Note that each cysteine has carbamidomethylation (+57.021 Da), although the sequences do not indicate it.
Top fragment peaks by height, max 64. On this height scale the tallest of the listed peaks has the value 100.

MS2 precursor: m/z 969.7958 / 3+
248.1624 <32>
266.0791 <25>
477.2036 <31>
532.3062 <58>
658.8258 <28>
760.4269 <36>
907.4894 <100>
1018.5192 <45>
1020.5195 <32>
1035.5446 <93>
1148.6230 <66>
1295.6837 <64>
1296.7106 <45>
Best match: AGGYGAWMASVNDGFQFLQFDLGQVTK, 0.90
Formula: C133H191N33O39S | Error: -1.4 ppm | Intensity explained: 80% | Cleavages seen: 8 of 26 | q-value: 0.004 | Observed mass: 2906.366 Da | Order not fixed by the main ion series: A1-A6, W7-Q16, D21-L22, G23-V25, T26-K27
Fragment annotation: 907.4894 (y8), 1035.5446 (y9), 1148.6230 (y10), 1295.6837 (y11), 532.3062 (y5), 1018.5192 (y9-NH3), 760.4269 (y7), 248.1624 (y2), 477.2036 (b6)

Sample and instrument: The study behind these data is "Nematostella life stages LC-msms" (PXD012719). Derived from Nematostella vectensis. Protease: trypsin. The instrument in this experiment was Q Exactive. These are deconvoluted peaks, so an ion of higher charge, the precursor included, can appear at its 1+ m/z.